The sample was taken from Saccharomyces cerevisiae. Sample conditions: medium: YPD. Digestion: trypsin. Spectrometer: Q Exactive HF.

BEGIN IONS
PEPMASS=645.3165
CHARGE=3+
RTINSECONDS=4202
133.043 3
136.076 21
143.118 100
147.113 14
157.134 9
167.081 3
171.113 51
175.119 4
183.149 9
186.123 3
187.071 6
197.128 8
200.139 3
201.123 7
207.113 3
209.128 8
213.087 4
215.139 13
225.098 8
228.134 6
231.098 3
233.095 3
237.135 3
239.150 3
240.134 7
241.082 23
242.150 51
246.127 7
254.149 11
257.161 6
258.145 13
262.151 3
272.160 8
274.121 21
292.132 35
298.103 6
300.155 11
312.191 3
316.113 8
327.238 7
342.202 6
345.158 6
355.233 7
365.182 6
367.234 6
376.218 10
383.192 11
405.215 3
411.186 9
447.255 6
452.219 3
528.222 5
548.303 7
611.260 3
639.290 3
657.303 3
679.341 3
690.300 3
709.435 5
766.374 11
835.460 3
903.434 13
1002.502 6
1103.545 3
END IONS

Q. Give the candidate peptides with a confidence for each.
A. GIEEGLMTTVHSMTATQK, 0.99

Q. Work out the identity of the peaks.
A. a2 (143.118); y1 (147.113); b2 (171.113); internal-EG (187.071); internal-TV (201.123); internal-HS (225.098); internal-MT (233.095); internal-VH (237.135); y2-H2O (257.161); y2-NH3 (258.145); a3 (272.160); internal-EEG-H2O (298.103); b3 (300.155); internal-EEG (316.113); y3 (376.218); b4-H2O (411.186); y4 (447.255); y8 2+ (452.219); y5 (548.303); y6 (679.341); y7 (766.374); y8 (903.434); y9 (1002.502); y10 (1103.545)

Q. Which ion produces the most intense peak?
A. The annotation at m/z 143.118 is a2, which stands for the first 2 residues (GI), charge 1+, minus CO.

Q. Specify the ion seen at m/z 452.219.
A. m/z 452.219, ion y8 2+, the last 8 residues (HSMTATQK), charge 2+.

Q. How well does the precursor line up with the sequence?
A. Against the calculated m/z of 645.3168, the error is -0.4 ppm.